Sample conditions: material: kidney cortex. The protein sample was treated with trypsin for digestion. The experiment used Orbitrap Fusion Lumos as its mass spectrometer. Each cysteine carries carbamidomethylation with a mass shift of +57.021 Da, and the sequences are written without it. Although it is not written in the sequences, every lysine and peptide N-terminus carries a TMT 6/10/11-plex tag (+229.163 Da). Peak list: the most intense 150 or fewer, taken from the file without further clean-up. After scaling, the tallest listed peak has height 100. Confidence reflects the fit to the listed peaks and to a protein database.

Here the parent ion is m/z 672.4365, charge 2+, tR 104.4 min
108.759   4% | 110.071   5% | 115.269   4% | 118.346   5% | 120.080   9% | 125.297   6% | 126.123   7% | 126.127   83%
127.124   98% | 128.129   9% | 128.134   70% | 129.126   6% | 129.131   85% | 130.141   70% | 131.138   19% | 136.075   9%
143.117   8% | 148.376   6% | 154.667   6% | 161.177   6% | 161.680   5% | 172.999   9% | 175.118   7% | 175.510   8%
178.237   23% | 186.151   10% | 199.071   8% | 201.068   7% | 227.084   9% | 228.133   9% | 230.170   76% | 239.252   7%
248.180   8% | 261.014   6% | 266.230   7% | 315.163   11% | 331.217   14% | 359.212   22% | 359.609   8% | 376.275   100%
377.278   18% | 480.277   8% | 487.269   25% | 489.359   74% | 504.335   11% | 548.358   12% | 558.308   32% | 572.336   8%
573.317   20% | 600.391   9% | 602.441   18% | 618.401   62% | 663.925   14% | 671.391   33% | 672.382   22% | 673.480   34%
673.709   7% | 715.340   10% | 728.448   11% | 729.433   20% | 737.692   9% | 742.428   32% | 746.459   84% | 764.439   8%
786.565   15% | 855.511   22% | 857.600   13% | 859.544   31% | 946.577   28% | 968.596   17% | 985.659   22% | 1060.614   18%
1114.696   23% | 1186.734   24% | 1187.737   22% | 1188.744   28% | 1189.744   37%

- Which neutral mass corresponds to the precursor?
  1342.858 Da. Working: subtract the proton mass 1.00728 from the m/z, then multiply by 2.

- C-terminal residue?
  It is lysine (K).

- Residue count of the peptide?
  8 residues long.

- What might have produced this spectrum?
  EQAIALLK (99%)

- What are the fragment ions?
  126.123 is reporter, 126.127 is reporter, 127.124 is reporter, 128.129 is reporter, 128.134 is reporter, 129.126 is reporter, 129.131 is reporter, 130.141 is reporter, 131.138 is reporter, 230.170 is intact tag, 331.217 is a1+, 359.212 is b1+, 376.275 is y1+, 377.278 is y1+ 13C, 487.269 is b2+, 489.359 is y2+, 558.308 is b3+, 602.441 is y3+, 663.925 is prec-NH3++, 742.428 is b5+, 786.565 is y5+, 855.511 is b6+, 857.600 is y6+, 968.596 is b7+, 985.659 is y7+

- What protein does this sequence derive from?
  Tensin 1 (TNS1, A0ABI7Y9K7), residues 1637 to 1644.